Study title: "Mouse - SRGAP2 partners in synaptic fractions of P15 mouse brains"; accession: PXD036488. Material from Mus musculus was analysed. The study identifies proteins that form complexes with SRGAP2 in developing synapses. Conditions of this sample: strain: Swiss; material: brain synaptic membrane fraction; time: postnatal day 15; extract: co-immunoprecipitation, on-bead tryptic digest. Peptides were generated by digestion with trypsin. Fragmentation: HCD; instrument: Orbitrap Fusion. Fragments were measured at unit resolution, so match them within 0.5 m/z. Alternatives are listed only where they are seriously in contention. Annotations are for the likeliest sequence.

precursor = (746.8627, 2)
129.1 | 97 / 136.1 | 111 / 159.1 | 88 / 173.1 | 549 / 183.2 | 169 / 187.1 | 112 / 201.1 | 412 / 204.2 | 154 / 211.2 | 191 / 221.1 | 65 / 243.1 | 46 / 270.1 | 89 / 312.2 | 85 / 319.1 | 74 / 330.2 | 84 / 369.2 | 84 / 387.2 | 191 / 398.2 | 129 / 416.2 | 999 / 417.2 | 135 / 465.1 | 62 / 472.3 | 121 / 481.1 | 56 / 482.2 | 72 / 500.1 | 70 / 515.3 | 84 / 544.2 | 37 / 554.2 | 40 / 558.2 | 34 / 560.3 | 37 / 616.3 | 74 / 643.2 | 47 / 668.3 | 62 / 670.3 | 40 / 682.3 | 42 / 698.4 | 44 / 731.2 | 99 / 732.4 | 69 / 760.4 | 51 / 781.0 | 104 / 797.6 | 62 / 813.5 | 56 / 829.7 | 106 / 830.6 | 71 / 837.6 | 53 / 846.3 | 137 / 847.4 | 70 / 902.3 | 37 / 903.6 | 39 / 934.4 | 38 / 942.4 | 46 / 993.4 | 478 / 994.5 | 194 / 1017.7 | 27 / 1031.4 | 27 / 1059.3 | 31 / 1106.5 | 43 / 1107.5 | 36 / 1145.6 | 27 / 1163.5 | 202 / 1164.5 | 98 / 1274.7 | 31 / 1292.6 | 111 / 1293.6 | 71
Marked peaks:
204.2  y2
319.1  y3
416.2  y4
515.3  y5
616.3  y6
846.3  y8
993.4  y9
1106.5  y10
1163.5  y11
1292.6  y12
201.1  b2
330.2  b3
387.2  b4
500.1  b5
129.1  y1-H2O
187.1  y2-NH3
398.2  y4-H2O
1145.6  y11-H2O
183.2  b2-H2O
312.2  b3-H2O
369.2  b4-H2O
482.2  b5-H2O
173.1  a2
472.3  a5
417.2  y4 iso1
847.4  y8 iso1
994.5  y9 iso1
1107.5  y10 iso1
1164.5  y11 iso1
1293.6  y12 iso1
Proposed peptide: SLEGIFDDTVPDGK - 0.99
Elemental formula: C65H101N15O25; Calculated mass: 1491.7093 Da; Intensity explained: 72%; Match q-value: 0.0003; Protein: Rho guanine nucleotide exchange factor TIAM1 (Tiam1, Q60610); Species: Mus musculus; Order not shown by the fragments: S1-L2, G13-K14